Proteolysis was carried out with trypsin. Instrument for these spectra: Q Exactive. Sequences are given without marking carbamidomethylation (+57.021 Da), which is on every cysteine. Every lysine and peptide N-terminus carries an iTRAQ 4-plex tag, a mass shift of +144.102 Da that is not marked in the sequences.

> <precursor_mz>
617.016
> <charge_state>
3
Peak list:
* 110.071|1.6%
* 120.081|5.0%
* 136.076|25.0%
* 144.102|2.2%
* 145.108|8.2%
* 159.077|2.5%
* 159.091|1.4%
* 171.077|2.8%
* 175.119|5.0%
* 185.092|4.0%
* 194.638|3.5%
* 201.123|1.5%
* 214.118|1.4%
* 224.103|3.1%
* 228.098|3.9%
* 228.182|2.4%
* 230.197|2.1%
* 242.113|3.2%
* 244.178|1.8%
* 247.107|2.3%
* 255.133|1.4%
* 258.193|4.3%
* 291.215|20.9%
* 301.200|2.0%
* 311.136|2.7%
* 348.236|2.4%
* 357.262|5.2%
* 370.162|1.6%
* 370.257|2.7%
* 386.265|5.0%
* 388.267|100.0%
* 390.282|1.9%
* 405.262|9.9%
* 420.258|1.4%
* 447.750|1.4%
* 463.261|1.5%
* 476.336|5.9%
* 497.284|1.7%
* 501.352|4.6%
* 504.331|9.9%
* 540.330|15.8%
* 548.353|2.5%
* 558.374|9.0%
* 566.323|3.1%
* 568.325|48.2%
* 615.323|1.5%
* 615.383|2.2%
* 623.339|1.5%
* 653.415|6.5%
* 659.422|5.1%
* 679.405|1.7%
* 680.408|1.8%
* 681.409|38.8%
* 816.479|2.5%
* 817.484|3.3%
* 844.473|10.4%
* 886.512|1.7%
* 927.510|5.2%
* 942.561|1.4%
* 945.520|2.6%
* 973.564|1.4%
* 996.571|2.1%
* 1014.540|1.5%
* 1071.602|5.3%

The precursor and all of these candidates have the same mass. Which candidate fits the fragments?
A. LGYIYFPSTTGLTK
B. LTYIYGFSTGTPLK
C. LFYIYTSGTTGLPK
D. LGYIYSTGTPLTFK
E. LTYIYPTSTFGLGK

Option: C; peptide: LFYIYTSGTTGLPK. Number of matched b and y ions: 2 for A, 4 for B, 13 for C, 2 for D and 4 for E.

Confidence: high, 99%
Peak assignments: y1 = 291.215 | y2 = 388.267 | y2++ = 194.638 | y3 = 501.352 | y4 = 558.374 | y5 = 659.422 | y7 = 817.484 | b1 = 258.193 | b2 = 405.262 | b3 = 568.325 | b4 = 681.409 | b5 = 844.473 | b6 = 945.520 | y2-H2O = 370.257 | y8-H2O = 886.512 | b6-H2O = 927.510 | b7-H2O = 1014.540 | a1 = 230.197 | a3 = 540.330 | a4 = 653.415 | a5 = 816.479 | GT internal = 159.077 | Imm-F = 120.081 | Imm-Y = 136.076 | tag ion = 145.108